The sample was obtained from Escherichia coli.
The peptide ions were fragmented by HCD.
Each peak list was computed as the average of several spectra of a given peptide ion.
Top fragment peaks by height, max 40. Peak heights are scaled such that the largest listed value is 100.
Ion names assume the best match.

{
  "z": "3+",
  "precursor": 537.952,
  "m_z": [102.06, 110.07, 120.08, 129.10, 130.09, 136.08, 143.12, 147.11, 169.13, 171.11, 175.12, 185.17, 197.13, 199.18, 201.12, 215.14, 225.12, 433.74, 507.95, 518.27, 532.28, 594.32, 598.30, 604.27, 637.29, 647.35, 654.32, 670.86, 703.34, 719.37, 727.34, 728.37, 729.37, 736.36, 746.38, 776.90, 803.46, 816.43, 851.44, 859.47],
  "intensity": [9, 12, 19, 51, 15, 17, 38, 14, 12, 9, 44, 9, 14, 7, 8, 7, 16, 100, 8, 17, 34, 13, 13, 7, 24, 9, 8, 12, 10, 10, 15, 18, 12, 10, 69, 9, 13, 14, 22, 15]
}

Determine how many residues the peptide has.
12 residues long.

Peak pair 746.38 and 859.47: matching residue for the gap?
The gap is 113.09, which matches leucine or isoleucine (L/I), residue mass 113.08.

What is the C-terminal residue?
The residue is arginine (R).

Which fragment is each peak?
y1 175.12, y4 654.32, y6^2 433.74, y10^2 670.86, y11^2 728.37, b4 518.27, b6 746.38, b7 859.47, b11^2 719.37, y4-NH3 637.29, y5-NH3 736.36, precursor-NH3^3 532.28, F immonium 120.08, Y immonium 136.08

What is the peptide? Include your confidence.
{"RDVFIDLVC[Carbamidomethyl]YRR": "99%"}